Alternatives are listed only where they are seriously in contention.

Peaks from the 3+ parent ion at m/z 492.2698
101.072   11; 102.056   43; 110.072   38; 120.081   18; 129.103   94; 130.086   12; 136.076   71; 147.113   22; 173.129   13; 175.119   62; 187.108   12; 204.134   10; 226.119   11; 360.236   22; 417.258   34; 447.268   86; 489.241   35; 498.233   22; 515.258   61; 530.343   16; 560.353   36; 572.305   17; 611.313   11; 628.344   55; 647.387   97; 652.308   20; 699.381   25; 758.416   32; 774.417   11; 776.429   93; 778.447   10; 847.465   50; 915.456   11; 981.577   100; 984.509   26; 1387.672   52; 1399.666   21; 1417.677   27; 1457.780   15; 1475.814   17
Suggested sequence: KNSGQLAESLSGKR - very high
Mods: none; Formula: C60H107N21O22; Calculated monoisotopic mass: 1473.7900 Da; Mass error: -1.6 ppm; Cleavages seen: 8 of 13; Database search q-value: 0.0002; Protein match: Uncharacterized protein (Tb03.48K5.60, Q582S6); Residues: 115-128; Species: Trypanosoma brucei; Stretches of unproven order: K1-Q5, G12-K13
Annotated peaks: y6 = 647.387, y7 = 776.429, y4 = 447.268, y1 = 175.119, b5 = 515.258, b6 = 628.344, y8 = 847.465, immonium E = 102.056, y5 = 560.353, y7-H2O = 758.416, b7 = 699.381, b5-NH3 = 498.233, y3 = 360.236, b6-NH3 = 611.313, b2-NH3 = 226.119, b9 = 915.456, immonium Q = 101.072

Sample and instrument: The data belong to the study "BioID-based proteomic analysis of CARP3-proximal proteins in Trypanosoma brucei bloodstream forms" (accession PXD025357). Sample from Trypanosoma brucei. Sample details: material: cells; time: bloodstream form. The proteins underwent trypsin digestion. The measurements were made on Q Exactive. Fragment peaks have been charge-reduced to 1+ wherever their charge could be determined.